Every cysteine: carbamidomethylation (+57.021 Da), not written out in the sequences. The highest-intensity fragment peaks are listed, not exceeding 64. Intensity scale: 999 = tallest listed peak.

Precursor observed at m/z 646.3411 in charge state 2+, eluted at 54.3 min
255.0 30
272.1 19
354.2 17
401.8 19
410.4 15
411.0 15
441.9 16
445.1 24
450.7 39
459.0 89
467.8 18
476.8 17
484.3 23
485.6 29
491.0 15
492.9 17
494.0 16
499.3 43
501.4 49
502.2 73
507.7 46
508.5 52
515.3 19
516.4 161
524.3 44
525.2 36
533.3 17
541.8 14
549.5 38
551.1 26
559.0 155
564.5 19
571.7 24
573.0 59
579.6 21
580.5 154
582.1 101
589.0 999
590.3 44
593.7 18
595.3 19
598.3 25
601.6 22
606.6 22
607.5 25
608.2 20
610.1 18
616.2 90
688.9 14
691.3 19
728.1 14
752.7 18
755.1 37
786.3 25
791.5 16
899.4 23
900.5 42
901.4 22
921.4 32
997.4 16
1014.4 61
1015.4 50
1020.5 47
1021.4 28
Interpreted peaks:
921.4 y7
1020.5 y8 +V
589.0 y9 2+ +R
484.3 b4
516.4 b8 2+
255.0 b2-NH3
786.3 b6-NH3
899.4 b7-H2O
900.5 b7-NH3
1014.4 b8-NH3
901.4 b7-NH3 M+1
1021.4 y8 M+1
Assignment: DRVLRYNNIE
ID confidence: high
Alternative assignments: none found
Modifications: none | Molecular formula: C55H90N18O18 | Calculated monoisotopic mass: 1290.6680 Da | Precursor mass error: -0.3 ppm | Matched intensity: 45% | From protein: Ornithine aminotransferase car2 (car2, Q9P7L5) | Organism: Schizosaccharomyces pombe

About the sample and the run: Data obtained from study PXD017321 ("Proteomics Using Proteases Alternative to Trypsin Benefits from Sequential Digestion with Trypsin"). The sample originates from Schizosaccharomyces pombe OY26. Spectra were recorded on LTQ Orbitrap Elite using CID fragmentation. The fragment scans are low resolution (about ±0.5 m/z).